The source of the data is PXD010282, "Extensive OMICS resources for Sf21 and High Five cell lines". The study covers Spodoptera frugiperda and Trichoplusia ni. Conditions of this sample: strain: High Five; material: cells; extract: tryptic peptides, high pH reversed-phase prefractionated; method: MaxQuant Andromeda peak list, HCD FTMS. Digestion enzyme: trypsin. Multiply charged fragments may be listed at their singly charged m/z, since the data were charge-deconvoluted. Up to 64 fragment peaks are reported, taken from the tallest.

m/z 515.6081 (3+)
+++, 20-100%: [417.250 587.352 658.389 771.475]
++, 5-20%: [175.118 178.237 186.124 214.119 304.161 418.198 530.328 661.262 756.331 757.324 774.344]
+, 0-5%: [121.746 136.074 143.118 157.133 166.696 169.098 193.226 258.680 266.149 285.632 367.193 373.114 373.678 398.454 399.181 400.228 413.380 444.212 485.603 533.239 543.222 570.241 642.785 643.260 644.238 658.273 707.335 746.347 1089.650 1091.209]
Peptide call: NVETC[+57.0215]GILAGILER
Assignment confidence: 0.99
Mods: carbamidomethylation on C5
Chemical formula: C65H113N19O22S
Calculated monoisotopic mass: 1543.8028 Da
Backbone bonds with an ion: 10 of 13
Neutral mass: 1543.802 Da
Residues whose order the peaks leave open: N1-V2, E3-T4, C5-G6
Peak annotations: [(587.35, "y5"), (658.39, "y6"), (771.48, "y7"), (417.25, "y3"), (186.12, "a2"), (661.26, "b6"), (774.34, "b7"), (175.12, "y1"), (530.33, "y4"), (757.32, "b7-NH3"), (214.12, "b2"), (304.16, "y2"), (756.33, "b7-H2O"), (746.35, "a7"), (643.26, "b6-H2O"), (644.24, "b6-NH3"), (444.21, "b4")]